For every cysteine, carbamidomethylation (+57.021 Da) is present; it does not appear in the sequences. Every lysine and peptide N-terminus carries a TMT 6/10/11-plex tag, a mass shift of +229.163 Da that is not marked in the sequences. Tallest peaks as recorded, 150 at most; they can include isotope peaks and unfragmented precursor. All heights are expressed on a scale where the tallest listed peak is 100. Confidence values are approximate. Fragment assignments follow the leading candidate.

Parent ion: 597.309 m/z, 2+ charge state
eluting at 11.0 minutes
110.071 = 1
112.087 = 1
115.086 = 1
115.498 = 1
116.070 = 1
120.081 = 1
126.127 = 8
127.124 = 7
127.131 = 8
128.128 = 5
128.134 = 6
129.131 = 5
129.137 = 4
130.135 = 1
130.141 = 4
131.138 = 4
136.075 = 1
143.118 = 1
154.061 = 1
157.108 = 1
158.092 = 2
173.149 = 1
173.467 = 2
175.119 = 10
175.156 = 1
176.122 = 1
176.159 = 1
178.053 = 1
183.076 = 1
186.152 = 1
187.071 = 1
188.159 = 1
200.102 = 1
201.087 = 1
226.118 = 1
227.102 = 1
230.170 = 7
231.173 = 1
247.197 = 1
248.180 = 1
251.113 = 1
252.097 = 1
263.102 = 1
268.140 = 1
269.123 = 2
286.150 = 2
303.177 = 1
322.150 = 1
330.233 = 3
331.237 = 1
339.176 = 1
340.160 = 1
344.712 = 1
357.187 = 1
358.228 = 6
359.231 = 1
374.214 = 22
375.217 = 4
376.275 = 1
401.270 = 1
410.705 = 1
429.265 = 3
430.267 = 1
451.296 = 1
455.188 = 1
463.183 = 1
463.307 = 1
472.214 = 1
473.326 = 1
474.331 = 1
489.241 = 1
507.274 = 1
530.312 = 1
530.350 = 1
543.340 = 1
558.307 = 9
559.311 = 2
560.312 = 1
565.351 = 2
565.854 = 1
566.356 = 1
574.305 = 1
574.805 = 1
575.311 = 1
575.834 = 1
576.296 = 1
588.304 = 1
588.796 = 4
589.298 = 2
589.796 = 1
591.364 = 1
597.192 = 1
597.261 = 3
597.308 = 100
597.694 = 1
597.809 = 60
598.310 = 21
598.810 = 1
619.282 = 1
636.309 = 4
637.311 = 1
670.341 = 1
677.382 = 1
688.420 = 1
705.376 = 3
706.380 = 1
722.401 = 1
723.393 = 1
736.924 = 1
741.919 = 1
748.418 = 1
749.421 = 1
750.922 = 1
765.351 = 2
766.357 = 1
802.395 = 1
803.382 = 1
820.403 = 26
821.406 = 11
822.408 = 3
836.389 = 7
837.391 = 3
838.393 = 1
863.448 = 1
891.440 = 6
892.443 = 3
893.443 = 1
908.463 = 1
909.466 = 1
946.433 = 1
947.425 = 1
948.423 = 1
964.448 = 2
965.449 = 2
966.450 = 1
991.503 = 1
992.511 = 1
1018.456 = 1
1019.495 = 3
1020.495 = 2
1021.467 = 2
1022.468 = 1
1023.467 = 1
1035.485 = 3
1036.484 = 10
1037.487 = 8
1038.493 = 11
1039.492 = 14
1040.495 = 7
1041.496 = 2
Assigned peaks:
| m/z | ion |
|---|---|
| 175.12 | y1 |
| 303.18 | y2 |
| 374.21 | y3 |
| 489.24 | y4 |
| 636.31 | y5 |
| 765.35 | y6 |
| 836.39 | y7 |
| 358.23 | b1 |
| 429.27 | b2 |
| 558.31 | b3 |
| 705.38 | b4 |
| 820.40 | b5 |
| 891.44 | b6 |
| 1019.50 | b7 |
| 157.11 | y1-18 |
| 158.09 | y1-17 |
| 286.15 | y2-17 |
| 357.19 | y3-17 |
| 472.21 | y4-17 |
| 619.28 | y5-17 |
| 802.40 | b5-18 |
| 803.38 | b5-17 |
| 330.23 | a1 |
| 401.27 | a2 |
| 530.31 | a3 |
| 677.38 | a4 |
| 863.45 | a6 |
| 991.50 | a7 |
| 588.30 | p-18^2 |
| 588.80 | p-17^2 |
| 597.31 | p^2 |
| 183.08 | internal-AE-18 |
| 187.07 | internal-DA |
| 200.10 | internal-AQ |
| 201.09 | internal-AE |
| 263.10 | internal-FD |
| 463.18 | internal-AEFD |
| 112.09 | Imm-R-17 |
| 120.08 | Imm-F |
| 230.17 | cleaved tag |
| 126.13 | tag reporter |
| 127.12 | tag reporter |
| 127.13 | tag reporter |
| 128.13 | tag reporter |
| 128.13 | tag reporter |
| 129.13 | tag reporter |
| 129.14 | tag reporter |
| 130.14 | tag reporter |
| 130.14 | tag reporter |
| 131.14 | tag reporter |
| 176.12 | y1 iso1 |
| 231.17 | cleaved tag iso1 |
| 331.24 | a1 iso1 |
| 359.23 | b1 iso1 |
| 375.22 | y3 iso1 |
| 430.27 | b2 iso1 |
| 559.31 | b3 iso1 |
| 560.31 | b3 iso2 |
| 589.30 | p-17^2 iso1 |
| 589.80 | p-17^2 iso2 |
| 597.81 | p^2 iso1 |
| 598.31 | p^2 iso2 |
| 598.81 | p^2 iso3 |
| 637.31 | y5 iso1 |
| 706.38 | b4 iso1 |
| 766.36 | y6 iso1 |
| 821.41 | b5 iso1 |
| 822.41 | b5 iso2 |
| 837.39 | y7 iso1 |
| 838.39 | y7 iso2 |
| 892.44 | b6 iso1 |
| 893.44 | b6 iso2 |
| 992.51 | a7 iso1 |
| 1020.50 | b7 iso1 |
Suggested sequence: QAEFDAQR, almost certain, 99%
Modified residues: only the fixed ones | Share of listed intensity explained: 80% | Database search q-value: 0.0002 | Protein: Cytochrome c oxidase assembly-like protein (CTHT_0045520, G0S9E1) | Residues: 53-60 | Observed mass: 1192.603 Da | Order taken from the database: none

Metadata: The sample material stems from Thermochaetoides thermophila. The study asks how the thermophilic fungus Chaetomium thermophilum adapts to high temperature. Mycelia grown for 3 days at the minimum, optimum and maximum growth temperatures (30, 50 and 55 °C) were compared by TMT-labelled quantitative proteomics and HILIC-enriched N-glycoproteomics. The proteins underwent trypsin digestion. Instrument = Q Exactive Plus; fragmentation = HCD.